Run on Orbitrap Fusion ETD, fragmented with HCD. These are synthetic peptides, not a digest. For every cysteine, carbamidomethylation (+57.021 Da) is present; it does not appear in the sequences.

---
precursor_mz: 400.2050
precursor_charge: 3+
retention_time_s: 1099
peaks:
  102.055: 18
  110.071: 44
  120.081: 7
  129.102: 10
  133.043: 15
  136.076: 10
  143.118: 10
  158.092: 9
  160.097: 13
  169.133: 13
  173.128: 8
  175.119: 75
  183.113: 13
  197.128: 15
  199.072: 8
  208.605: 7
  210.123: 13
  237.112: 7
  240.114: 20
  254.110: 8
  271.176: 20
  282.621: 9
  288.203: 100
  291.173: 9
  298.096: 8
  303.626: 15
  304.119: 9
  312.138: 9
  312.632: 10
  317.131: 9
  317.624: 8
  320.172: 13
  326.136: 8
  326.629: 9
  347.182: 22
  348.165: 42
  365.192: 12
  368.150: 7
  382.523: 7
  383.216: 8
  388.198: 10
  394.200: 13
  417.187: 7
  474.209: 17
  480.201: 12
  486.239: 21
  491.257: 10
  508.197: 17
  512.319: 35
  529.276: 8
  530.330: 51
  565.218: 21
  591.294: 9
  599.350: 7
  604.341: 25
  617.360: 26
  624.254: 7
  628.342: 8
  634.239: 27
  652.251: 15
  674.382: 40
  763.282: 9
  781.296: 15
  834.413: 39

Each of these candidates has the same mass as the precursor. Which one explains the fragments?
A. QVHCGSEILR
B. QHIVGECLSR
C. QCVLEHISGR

Select A (QVHCGSEILR).

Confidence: 99%
Ion assignments: 175.119 y1 | 288.203 y2 | 530.330 y4 | 617.360 y5 | 674.382 y6 | 834.413 y7 | 486.239 y8^2 | 365.192 b3 | 158.092 y1-17 | 271.176 y2-17 | 512.319 y4-18 | 599.350 y5-18 | 210.123 b2-18 | 347.182 b3-18 | 348.165 b3-17 | 508.197 b4-17 | 254.110 b4-18^2 | 565.218 b5-17 | 282.621 b5-18^2 | 652.251 b6-17 | 326.136 b6-18^2 | 326.629 b6-17^2 | 781.296 b7-17 | 394.200 p-18^3 | 298.096 internal-HC | 102.055 imm(E) | 110.071 imm(H) | 133.043 imm(C(cam))